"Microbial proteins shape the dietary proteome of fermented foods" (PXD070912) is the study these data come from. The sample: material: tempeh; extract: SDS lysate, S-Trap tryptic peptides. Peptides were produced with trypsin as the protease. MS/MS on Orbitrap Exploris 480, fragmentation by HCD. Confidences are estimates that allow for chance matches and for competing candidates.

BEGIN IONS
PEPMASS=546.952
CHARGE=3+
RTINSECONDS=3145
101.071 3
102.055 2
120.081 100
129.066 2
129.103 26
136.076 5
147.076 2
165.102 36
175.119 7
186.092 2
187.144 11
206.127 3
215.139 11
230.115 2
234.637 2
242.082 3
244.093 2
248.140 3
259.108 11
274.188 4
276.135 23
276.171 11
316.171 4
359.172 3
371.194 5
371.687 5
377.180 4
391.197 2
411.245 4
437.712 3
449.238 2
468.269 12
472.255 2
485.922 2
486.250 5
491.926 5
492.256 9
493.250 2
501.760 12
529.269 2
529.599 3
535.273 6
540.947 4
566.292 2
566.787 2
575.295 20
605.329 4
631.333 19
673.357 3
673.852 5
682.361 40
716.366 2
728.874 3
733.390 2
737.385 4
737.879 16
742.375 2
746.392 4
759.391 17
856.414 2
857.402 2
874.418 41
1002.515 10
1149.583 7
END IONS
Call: FQTLFKN(+0.98)QYGHVR
Probability correct: 98%
Mods: deamidation on N7
Calculated monoisotopic mass: 1637.8314 Da
Explained intensity: 77%
Bond coverage: 12 of 12
Fragment matches: y1 (175.119), y2 (274.188), y3 (411.245), y3^2 (206.127), y4 (468.269), y4^2 (234.637), y5 (631.333), y5^2 (316.171), y6 (759.391), y7 (874.418), y7^2 (437.712), y8 (1002.515), y8^2 (501.760), y9 (1149.583), y9^2 (575.295), y11^2 (682.361), y12^2 (746.392), b2 (276.135), b3 (377.180), y6-NH3^2 (371.687), y8-NH3^2 (493.250), y9-NH3^2 (566.787), y11-H2O^2 (673.357), y11-NH3^2 (673.852), y12-H2O^2 (737.385), y12-NH3^2 (737.879), b2-NH3 (259.108), b3-H2O (359.172), b4-H2O (472.255), a2 (248.140), precursor-H2O^3 (540.947), TL-CO internal (187.144), TL internal (215.139), QT internal (230.115), N(+0.98)Q internal (244.093), FK internal (276.171), FKN(+0.98) internal (391.197), imm Q (101.071), imm F (120.081), imm Y (136.076)